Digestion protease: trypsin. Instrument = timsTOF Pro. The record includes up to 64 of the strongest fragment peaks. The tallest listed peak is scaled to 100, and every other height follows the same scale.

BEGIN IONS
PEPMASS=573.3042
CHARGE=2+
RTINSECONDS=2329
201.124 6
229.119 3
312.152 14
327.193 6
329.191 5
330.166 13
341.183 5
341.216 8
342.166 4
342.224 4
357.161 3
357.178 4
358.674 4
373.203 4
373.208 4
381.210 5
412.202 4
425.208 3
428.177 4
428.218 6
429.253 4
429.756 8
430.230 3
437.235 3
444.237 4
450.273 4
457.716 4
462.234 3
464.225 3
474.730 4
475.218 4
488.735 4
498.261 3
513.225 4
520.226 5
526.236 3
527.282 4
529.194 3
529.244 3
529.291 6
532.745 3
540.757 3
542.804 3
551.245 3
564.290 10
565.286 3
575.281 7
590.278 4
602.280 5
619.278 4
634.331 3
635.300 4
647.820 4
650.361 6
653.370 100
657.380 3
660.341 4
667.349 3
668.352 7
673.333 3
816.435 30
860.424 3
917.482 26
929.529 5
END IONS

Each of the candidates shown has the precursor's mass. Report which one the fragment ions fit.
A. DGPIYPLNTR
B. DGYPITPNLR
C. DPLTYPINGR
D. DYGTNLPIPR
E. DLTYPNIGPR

Best fit: E
Series b and y, matched ions: 0 for A, 0 for B, 1 for C, 0 for D and 8 for E.

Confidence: 99%
What each peak is:
a2	201.124
b2	229.119
b3-H2O	312.152
y6++	327.193
y3	329.191
b3	330.166
b4-H2O	475.218
parent-H2O++	564.290
b5	590.278
y6	653.370
y7	816.435
y8	917.482